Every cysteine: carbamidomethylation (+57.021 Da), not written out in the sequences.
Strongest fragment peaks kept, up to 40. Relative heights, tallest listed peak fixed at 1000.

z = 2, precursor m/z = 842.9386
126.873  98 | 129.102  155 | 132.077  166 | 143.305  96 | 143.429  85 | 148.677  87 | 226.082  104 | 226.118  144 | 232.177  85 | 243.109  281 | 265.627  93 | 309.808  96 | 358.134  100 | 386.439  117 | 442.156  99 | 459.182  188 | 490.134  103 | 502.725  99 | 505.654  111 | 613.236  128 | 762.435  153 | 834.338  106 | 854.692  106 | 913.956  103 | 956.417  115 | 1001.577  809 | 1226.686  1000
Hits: {"NQDTPQPFAAIVEVR": "probable, 85%", "another sequence or form": "outside chance, 15%"}
Modified residues: none | Precursor mass error: +2.7 ppm | Share of listed intensity explained: 56% | Bonds covered: 4 of 14 | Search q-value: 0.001 | Protein match: Uncharacterized protein (NVIE_016740, A0A060HS03) | Specificity: one end was not made by the enzyme | Order not shown by the fragments: N1-Q2, P5-Q6, P7-R15
Ions assigned: y9 (1001.577), y11 (1226.686), b2 (243.109), b3 (358.134), b4 (459.182), b2-17 (226.082), b4-17 (442.156), internal-PQ (226.118)

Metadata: The material is from Nitrososphaera viennensis EN76. Sample conditions: strain: EN76; material: membrane fraction; medium: freshwater medium with ammonium chloride and pyruvate; setting: continuous bioreactor culture; extract: n-dodecyl-beta-D-maltoside solubilised membrane proteins, gel bands. The peptides result from digestion with trypsin. Mass spectrometer: Q Exactive HF. Peaks come from MaxQuant's processed lists, in which most multiply charged fragments are given as 1+.